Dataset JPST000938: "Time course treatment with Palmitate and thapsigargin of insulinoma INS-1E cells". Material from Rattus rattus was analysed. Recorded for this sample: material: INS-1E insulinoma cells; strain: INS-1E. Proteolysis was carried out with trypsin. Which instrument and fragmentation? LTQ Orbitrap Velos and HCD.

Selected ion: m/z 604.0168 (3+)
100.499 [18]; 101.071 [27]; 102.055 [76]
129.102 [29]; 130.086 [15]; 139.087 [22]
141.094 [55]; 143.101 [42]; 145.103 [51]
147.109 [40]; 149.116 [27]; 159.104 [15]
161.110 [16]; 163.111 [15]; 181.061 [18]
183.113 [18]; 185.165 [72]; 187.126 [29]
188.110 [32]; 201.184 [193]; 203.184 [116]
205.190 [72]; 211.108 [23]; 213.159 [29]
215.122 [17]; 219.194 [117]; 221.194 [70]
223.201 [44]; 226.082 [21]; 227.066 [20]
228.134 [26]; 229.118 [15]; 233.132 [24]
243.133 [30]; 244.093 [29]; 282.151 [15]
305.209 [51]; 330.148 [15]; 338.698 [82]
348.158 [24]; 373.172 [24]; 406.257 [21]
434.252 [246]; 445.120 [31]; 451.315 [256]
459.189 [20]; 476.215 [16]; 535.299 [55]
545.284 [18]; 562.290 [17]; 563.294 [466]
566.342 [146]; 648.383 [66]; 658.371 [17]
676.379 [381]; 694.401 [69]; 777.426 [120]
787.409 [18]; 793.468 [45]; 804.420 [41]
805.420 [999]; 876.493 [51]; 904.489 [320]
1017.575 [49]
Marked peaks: 451.315 (y1+), 566.342 (y2+), 694.401 (y3+), 793.468 (y4+), 434.252 (b1+), 563.294 (b2+), 676.379 (b3+), 805.420 (b4+), 904.489 (b5+), 1017.575 (b6+), 338.698 (y3-H2O++), 545.284 (b2-H2O+), 658.371 (b3-H2O+), 787.409 (b4-H2O+), 406.257 (a1+), 535.299 (a2+), 648.383 (a3+), 777.426 (a4+), 876.493 (a5+), 185.165 (internal VL-CO), 211.108 (internal EV-H2O), 213.159 (internal VL), 228.134 (internal VQ), 229.118 (internal EV), 243.133 (internal EL), 244.093 (internal QD), 101.071 (imm. Q), 102.055 (imm. E), 305.209 (intact tag)
Possible identities:
  (itraq8)-EELEVLVQDK(itraq8) (high, 99%)
Mods: an iTRAQ 8-plex tag on the N-terminus and an iTRAQ 8-plex tag on K10; Elemental formula: C66[13C]14H136N18[15N]2O26; Theoretical neutral mass: 1809.0345 Da; Precursor error: -3.3 ppm; Explained intensity: 74%; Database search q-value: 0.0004; Neutral mass: 1809.029 Da; Residues the ladder does not order: none